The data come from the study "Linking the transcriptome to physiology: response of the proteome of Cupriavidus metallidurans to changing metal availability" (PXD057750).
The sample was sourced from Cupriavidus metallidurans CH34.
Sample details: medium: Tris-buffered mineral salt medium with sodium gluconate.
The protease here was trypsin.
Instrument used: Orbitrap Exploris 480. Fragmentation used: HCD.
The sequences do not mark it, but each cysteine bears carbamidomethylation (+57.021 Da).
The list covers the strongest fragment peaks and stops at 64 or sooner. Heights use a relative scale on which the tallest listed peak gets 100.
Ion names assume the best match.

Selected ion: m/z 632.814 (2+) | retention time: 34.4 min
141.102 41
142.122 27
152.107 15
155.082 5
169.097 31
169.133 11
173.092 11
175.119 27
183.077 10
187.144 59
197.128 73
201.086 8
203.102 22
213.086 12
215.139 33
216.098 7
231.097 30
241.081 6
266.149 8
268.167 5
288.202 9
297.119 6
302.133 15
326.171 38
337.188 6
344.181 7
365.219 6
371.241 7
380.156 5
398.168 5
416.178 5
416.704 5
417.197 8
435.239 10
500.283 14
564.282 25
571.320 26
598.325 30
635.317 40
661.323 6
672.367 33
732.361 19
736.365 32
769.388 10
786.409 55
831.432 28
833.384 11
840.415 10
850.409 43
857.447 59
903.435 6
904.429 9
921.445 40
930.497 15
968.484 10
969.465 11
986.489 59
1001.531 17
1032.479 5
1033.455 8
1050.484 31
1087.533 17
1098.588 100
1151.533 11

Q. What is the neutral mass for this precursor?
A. Neutral mass = 2 × (m/z − 1.00728) = 1263.613 Da.

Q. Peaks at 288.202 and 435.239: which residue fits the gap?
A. The match is methionine (M) with oxidation: gap 147.037, residue mass 147.035.

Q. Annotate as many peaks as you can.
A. 175.119 y1 +R; 288.202 y2 +L; 435.239 y3 +M(+15.99); 564.282 y4 +E; 635.317 y5 +A; 736.365 y6 +T; 850.409 y7 +N; 921.445 y8 +A; 1050.484 y9 +E; 1151.533 y10 +T; 215.139 b2 +LT; 344.181 b3 +E; 371.241 y3-CH4SO; 500.283 y4-CH4SO; 571.320 y5-CH4SO; 672.367 y6-CH4SO; 786.409 y7-CH4SO; 833.384 y7-NH3; 416.704 y7-H2O++; 417.197 y7-NH3++; 857.447 y8-CH4SO; 903.435 y8-H2O; 986.489 y9-CH4SO; 1032.479 y9-H2O; 1033.455 y9-NH3; 1087.533 y10-CH4SO; 197.128 b2-H2O; 326.171 b3-H2O; 187.144 a2; 302.133 int TEA; 416.178 int TEAN

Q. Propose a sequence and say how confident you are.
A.
* LTEANTAEM(+15.99)LR - firm

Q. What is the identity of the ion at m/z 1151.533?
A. m/z 1151.533 = y10; the last 10 residues (TEANTAEMLR), charge 1+.

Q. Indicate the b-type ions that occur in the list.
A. b2 and b3.

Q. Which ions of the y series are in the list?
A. y1, y2, y3, y4, y5, y6, y7, y8, y9 and y10.

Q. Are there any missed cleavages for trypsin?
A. No site was missed.